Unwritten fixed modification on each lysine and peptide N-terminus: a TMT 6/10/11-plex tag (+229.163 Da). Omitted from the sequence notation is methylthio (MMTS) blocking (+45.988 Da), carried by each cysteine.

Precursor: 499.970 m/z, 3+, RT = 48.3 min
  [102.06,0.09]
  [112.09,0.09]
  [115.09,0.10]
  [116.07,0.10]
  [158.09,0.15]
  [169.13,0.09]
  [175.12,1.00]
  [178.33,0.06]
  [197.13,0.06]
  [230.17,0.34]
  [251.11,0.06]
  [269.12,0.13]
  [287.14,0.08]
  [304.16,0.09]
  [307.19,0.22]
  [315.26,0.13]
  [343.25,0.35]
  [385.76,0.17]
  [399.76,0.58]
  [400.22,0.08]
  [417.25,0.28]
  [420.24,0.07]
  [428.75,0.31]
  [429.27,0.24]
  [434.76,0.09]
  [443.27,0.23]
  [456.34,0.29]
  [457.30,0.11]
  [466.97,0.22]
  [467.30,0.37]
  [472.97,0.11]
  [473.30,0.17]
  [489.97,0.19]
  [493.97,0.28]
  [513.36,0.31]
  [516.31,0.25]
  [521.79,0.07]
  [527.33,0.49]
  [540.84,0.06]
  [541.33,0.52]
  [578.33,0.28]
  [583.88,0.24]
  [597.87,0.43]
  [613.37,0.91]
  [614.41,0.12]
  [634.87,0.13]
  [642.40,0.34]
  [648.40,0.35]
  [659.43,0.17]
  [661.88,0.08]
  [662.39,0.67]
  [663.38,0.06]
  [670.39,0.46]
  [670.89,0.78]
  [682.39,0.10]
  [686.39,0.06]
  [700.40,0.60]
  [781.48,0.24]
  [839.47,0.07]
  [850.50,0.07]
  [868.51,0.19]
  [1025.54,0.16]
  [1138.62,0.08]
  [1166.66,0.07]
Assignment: LLGQ(+0.98)RSPVLER (very strong)
Modifications: deamidation on Q4
Cleavages seen: 10 of 10
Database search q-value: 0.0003
Source protein: Synaptopodin (Synpo, Q8CC35)
Protein positions: 530-540
Species: Mus musculus
Order taken from the database: none
Labelled peaks:
175.12	y1
304.16	y2
417.25	y3
516.31	y4
613.37	y5
307.19	y5(2+)
700.40	y6
428.75	y7(2+)
521.79	y9(2+)
578.33	y10(2+)
343.25	b1
456.34	b2
513.36	b3
642.40	b4
399.76	b5(2+)
443.27	b6(2+)
541.33	b8(2+)
597.87	b9(2+)
662.39	b10(2+)
158.09	y1-NH3
287.14	y2-NH3
400.22	y3-NH3
682.39	y6-H2O
839.47	y7-NH3
420.24	y7-NH3(2+)
1025.54	y9-NH3
1138.62	y10-NH3
781.48	b5-NH3
868.51	b6-NH3
434.76	b6-NH3(2+)
315.26	a1
614.41	a4
493.97	parent-H2O(3+)
169.13	int(PV-CO)
197.13	int(PV)
102.06	imm. E
112.09	imm. R-NH3
230.17	tag ion

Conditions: Source species: Mus musculus. Experimental condition: strain: C57BL/6J; material: quadriceps muscle; extract: TiO2 phosphopeptide enrichment (acetyl-lysine flow-through); sex: male; mixed groups: young, aged, aged + Corylin, pooled reference. Proteolytic enzyme: trypsin. MS/MS acquired on Orbitrap Fusion Lumos.